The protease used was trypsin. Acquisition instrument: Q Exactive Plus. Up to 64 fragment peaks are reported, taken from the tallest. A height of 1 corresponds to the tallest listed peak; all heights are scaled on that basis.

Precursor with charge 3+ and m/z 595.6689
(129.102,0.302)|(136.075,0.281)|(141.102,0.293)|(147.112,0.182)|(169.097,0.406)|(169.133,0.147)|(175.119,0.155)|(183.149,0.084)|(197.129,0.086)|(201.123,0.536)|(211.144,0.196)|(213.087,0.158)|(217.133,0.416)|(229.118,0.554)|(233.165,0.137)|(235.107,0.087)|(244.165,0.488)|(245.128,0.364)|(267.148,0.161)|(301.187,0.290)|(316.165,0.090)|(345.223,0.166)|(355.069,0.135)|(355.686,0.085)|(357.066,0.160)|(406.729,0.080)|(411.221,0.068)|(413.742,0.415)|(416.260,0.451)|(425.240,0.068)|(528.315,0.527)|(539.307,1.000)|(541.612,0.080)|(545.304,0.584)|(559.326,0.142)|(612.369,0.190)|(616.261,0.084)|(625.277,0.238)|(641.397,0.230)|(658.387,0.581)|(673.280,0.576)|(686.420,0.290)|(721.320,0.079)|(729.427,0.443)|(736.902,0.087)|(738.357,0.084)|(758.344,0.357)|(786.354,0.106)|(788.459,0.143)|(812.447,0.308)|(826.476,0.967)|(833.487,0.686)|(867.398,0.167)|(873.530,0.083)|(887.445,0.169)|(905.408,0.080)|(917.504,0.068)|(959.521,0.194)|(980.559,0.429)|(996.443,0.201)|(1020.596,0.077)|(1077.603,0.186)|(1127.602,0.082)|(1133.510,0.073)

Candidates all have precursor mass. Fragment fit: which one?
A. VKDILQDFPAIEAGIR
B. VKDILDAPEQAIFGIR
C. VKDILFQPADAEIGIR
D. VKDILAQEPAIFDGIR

Answer: A
For the b and y ions, the match counts are 12 for A, 2 for B, 4 for C and 2 for D.

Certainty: secure
Fragment annotation: y1 175.119, b2-NH3 211.144, FPA internal 316.165, y3 345.223, b7(2+) 406.729, PAIE internal 411.221, y8(2+) 413.742, y4 416.260, y5 545.304, y6 658.387, y7 729.427, b7 812.447, y8 826.476, b8 959.521, b10 1127.602